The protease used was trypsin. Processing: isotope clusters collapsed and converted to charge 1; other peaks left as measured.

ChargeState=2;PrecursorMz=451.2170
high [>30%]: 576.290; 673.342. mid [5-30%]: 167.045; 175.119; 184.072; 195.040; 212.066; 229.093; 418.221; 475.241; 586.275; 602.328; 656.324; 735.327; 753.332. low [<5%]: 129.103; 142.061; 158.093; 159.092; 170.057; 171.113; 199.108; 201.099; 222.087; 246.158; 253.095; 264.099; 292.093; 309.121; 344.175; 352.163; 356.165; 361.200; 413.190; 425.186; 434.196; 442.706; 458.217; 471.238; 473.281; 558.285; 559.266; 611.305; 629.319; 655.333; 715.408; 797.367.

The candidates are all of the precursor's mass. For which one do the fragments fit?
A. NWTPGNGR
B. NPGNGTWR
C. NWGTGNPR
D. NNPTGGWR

D. Matched b and y ions stand at 1 for A, 2 for B, 1 for C and 7 for D.

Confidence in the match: 99%
Peak annotations: y6 673.342, y5 576.290, y4 475.241, b2-NH3 212.066, y1 175.119, b2 229.093, y3 418.221, y6-H2O 655.333, internal PT-CO 171.113, a2 201.099, y5-H2O 558.285, y4-NH3 458.217, b3-NH3 309.121, immonium W 159.092, internal PT 199.108, y5-NH3 559.266, y2-NH3 344.175, y2 361.200, y1-NH3 158.093, p-NH3++ 442.706